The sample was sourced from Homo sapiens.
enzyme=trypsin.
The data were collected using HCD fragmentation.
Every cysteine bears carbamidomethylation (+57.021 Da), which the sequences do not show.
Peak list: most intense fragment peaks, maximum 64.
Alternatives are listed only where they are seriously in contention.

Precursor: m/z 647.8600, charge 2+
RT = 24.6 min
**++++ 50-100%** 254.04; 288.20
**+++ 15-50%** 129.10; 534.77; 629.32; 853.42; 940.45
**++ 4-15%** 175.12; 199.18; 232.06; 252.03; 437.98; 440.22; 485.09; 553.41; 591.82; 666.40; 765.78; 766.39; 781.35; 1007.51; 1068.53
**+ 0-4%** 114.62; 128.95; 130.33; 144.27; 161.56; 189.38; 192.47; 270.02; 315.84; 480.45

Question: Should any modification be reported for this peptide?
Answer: No, none.

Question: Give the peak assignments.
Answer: 175.12 -> y1 +R, 288.20 -> y2 +L, 629.32 -> y5 +PED, 766.39 -> y6 +H, 853.42 -> y7 +S, 940.45 -> y8 +S, 1068.53 -> y9 +K, 534.77 -> y9²⁺, 666.40 -> b6, 1007.51 -> b9 +PED, 199.18 -> a2

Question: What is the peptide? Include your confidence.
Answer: LLKSSHPEDLR - 0.99

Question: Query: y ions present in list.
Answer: y1, y2, y5, y6, y7, y8 and y9.

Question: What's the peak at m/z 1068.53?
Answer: The peak at m/z 1068.53 is the ion y9, which here means the last 9 residues (KSSHPEDLR), charge 1+.

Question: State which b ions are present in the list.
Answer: b6 and b9.

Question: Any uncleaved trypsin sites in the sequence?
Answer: Count: 1. Location: after K3.